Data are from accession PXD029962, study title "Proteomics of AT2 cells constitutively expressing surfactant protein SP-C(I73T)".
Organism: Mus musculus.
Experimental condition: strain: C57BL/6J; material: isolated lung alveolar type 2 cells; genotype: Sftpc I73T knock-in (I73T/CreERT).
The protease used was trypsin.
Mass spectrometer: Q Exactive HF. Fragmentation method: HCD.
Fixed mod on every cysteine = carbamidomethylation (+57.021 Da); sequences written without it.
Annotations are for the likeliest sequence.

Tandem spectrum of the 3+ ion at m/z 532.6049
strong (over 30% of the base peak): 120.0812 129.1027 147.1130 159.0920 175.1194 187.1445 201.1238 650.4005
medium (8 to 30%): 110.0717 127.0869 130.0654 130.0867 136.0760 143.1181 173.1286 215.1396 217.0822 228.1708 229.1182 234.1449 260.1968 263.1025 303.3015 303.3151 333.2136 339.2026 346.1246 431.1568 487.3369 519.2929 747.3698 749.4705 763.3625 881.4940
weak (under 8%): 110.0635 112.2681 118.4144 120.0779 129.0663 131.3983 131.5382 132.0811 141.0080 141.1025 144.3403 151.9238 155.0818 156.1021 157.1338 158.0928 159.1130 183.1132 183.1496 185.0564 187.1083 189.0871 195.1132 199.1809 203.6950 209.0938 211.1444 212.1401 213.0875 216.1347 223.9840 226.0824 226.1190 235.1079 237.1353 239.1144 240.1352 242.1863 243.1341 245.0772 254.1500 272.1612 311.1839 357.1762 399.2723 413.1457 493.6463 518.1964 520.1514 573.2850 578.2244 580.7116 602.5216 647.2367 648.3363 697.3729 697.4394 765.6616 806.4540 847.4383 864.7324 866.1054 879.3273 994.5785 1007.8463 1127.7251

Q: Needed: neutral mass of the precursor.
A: (m/z − 1.00728) × 3 = 1594.793 Da.

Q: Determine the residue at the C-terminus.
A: It is lysine (K).

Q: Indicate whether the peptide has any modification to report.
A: No.

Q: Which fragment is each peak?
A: 147.1130 (y1) | 234.1449 (y2) | 333.2136 (y3) | 519.2929 (y4) | 648.3363 (y5) | 763.3625 (y6) | 228.1708 (b2) | 573.2850 (b5) | 129.1027 (y1-H2O) | 130.0867 (y1-NH3) | 216.1347 (y2-H2O) | 211.1444 (b2-NH3) | 346.1246 (internal SEE) | 413.1457 (internal DEW-H2O) | 431.1568 (internal DEW) | 578.2244 (internal FDEW) | 120.0812 (F immonium) | 159.0920 (W immonium)

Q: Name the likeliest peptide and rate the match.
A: VKSEELFDEWVSK (confident, 99%)

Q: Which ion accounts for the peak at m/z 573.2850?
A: m/z 573.2850 corresponds to b5, i.e. the first 5 residues (VKSEE), charge 1+.

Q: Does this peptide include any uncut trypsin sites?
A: 1 skipped, after K2.

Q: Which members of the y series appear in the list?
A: y1, y2, y3, y4, y5 and y6.

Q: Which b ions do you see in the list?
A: b2 and b5.